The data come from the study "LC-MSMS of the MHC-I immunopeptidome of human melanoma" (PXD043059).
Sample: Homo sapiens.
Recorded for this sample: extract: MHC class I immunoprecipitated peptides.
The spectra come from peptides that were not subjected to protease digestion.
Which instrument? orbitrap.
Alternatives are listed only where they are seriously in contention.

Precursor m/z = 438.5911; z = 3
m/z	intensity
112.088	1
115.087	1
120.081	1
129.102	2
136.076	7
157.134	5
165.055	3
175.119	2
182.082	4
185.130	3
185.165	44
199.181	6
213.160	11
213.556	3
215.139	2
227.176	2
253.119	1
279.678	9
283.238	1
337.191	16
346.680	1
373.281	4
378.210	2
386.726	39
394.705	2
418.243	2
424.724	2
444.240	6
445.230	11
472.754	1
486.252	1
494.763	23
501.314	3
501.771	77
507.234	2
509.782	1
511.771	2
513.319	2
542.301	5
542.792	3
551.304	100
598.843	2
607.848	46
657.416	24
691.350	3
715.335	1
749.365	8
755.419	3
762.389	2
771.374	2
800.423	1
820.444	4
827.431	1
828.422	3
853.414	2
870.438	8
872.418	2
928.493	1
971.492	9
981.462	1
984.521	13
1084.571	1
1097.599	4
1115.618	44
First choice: VLLTDDRNLRV
Confidence: 98%
Close rivals: none in contention
Molecular formula: C56H100N18O18 | Calculated monoisotopic mass: 1312.7463 Da | Explained intensity: 57% | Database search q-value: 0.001 | Species: Homo sapiens | Observed mass: 1312.751 Da | Order not fixed by the main ion series: N8-R10
Peak identities: immonium R-17 = 112.088; a2 = 185.165; internal LL-28 = 199.181; b2 = 213.160; internal LT = 215.139; internal LL = 227.176; y6-17(2+) = 378.210; y6(2+) = 386.726; y7(2+) = 444.240; y8-17(2+) = 486.252; y8(2+) = 494.763; y4 = 501.314; y9-18(2+) = 542.301; y9-17(2+) = 542.792; y9(2+) = 551.304; b10(2+) = 598.843; y10(2+) = 607.848; y5 = 657.416; y6-17 = 755.419; y7-17 = 870.438; y8-17 = 971.492; y9-17 = 1084.571